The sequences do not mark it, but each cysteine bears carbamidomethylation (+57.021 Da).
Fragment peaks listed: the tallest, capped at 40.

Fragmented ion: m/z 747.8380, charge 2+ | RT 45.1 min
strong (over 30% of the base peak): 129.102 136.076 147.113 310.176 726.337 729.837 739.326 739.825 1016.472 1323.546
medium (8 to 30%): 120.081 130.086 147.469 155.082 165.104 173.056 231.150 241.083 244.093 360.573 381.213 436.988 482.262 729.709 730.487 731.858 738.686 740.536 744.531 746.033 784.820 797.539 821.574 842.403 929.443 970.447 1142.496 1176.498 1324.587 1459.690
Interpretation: (+43.01)-KFCSSSCITAYK (confidence 99%)
Modified residues: carbamylation on the N-terminus; Chemical formula: C63H99N17O21S2; Calculated monoisotopic mass: 1493.6643 Da; Mass error: -1.9 ppm; Explained intensity: 60%; Bonds covered: 8 of 11; Protein match: Zinc finger MYM-type protein 4 (ZMYM4, Q5VZL5); Observed mass: 1493.661 Da; Stretches of unproven order: K1-F2, S6-I8
Peak identities: 120.081 imm. F, 129.102 y1-H2O, 130.086 y1-NH3, 136.076 imm. Y, 147.113 y1, 310.176 y2, 381.213 y3, 482.262 y4, 739.326 p-NH3++, 739.825 p-NH3++ isotope, 842.403 y7, 929.443 y8, 1016.472 y9, 1176.498 y10

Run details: Species sampled: Homo sapiens. The sample: strain: U2OS; treatment: hydroxyurea; time: 2 h; extract: His10-SUMO-2 conjugate purification (denaturing). Digestion of the proteins employed trypsin. Fragmentation | HCD.